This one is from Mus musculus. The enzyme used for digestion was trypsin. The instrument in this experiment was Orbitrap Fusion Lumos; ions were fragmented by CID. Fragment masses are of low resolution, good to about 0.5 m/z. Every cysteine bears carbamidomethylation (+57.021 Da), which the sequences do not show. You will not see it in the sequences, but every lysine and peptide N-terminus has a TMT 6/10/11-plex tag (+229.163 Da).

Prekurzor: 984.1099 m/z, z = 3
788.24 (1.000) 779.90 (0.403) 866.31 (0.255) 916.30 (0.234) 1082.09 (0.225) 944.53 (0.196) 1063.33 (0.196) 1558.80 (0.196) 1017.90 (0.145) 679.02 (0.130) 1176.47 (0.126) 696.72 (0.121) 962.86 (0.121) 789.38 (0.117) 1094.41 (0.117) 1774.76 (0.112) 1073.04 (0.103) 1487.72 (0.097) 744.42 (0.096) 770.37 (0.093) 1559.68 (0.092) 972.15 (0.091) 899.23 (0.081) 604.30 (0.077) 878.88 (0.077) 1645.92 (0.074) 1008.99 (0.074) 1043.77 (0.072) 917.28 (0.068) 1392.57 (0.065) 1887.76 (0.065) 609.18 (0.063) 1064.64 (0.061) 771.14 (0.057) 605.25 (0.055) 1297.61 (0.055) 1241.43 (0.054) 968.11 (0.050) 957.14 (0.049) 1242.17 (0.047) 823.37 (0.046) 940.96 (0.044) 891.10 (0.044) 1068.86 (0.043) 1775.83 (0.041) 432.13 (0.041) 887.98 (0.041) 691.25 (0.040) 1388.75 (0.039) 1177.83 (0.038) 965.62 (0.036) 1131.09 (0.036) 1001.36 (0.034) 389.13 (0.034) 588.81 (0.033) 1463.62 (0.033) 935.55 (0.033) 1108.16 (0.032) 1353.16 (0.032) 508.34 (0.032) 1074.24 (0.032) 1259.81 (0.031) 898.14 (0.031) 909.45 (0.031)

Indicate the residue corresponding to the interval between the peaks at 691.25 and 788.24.
The gap comes to 96.99. The residue that fits is proline (P), residue mass 97.05.

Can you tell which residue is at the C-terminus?
Arginine (R).

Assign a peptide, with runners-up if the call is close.
MFTSGIDLM[Oxidation]DMASELM[Oxidation]QPSGDDAAR 0.95

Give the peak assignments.
432.13: y4 | 604.30: y6 | 691.25: y7 | 788.24: y8 | 916.30: y9 | 1063.33: y10 | 1176.47: y11 | 588.81: y11++ | 1392.57: y13 | 696.72: y13++ | 1463.62: y14 | 508.34: b2 | 609.18: b3 | 866.31: b6 | 1094.41: b8 | 1241.43: b9 | 679.02: b10++ | 1487.72: b11 | 744.42: b11++ | 1558.80: b12 | 779.90: b12++ | 823.37: b13++ | 1774.76: b14 | 887.98: b14++ | 1887.76: b15 | 944.53: b15++ | 1017.90: b16++ | 1082.09: b17++ | 1353.16: b23++ | 1388.75: b24++ | 770.37: y8-H2O | 899.23: y9-NH3 | 878.88: b14-H2O++ | 935.55: b15-H2O++ | 1008.99: b16-H2O++ | 1073.04: b17-H2O++ | 789.38: y8 M+1 | 917.28: y9 M+1 | 1559.68: b12 M+1 | 1775.83: b14 M+1

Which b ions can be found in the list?
b2, b3, b6, b8, b9, b10, b11, b12, b13, b14, b15, b16, b17, b23 and b24.

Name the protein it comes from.
Delta(3,5)-Delta(2,4)-dienoyl-CoA isomerase, mitochondrial (Ech1, O35459), residues 112 to 136.

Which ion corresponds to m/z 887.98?
Ion b14++ is the peak at m/z 887.98: the first 14 residues (MFTSGIDLMDMASE), charge 2+.

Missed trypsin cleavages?
None.